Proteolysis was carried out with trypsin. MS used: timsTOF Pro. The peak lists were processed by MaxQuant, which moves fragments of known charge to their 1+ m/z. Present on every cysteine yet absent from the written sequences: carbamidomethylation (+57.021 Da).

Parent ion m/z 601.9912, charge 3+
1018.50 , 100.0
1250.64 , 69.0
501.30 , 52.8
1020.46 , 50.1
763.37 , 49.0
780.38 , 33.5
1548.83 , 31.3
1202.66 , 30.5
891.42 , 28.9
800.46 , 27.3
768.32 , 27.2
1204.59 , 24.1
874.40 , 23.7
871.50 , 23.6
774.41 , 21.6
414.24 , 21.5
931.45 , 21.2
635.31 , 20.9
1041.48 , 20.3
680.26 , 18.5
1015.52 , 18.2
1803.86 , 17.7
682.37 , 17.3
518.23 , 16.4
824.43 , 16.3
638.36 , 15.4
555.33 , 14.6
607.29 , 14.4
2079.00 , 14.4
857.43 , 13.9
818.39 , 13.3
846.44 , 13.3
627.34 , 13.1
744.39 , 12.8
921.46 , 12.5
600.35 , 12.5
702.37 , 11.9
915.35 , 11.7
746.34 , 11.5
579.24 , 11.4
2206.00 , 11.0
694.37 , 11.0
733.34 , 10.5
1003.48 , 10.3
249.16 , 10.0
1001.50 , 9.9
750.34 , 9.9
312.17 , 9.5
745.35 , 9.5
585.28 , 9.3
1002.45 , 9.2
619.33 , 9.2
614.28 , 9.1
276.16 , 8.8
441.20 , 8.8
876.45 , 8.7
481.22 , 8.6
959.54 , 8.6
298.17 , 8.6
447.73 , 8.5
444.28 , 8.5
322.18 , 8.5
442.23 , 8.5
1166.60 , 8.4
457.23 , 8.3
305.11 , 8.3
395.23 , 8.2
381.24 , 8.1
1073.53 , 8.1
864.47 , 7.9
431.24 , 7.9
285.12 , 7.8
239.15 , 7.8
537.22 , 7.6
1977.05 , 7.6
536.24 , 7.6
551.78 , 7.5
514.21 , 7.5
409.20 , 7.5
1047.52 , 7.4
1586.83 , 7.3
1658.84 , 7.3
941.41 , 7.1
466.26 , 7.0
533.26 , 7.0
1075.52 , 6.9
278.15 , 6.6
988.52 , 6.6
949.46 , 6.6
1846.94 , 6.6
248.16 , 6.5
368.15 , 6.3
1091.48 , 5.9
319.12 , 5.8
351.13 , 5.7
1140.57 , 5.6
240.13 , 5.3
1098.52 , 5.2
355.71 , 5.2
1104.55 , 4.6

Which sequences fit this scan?
1) KQPSLPLSEDAHPSVAK (very high)

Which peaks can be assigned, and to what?
b2-H2O: 239.15
y5: 501.30
y6: 638.36
y13²⁺: 682.37
b14²⁺: 744.39
y15²⁺: 774.41
y8: 824.43
b11: 1166.60
y12: 1250.64
b15: 1586.83
y16-NH3: 1658.84

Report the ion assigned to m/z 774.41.
m/z 774.41: y15²⁺, the last 15 residues (PSLPLSEDAHPSVAK), charge 2+.

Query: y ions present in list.
y5, y6, y8, y12, y13 and y15.

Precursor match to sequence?
Calculated m/z: 601.9915; error: -0.5 ppm.

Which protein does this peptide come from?
BAG family molecular chaperone regulator 5 (BAG5, Q9UL15), residues 169 to 185.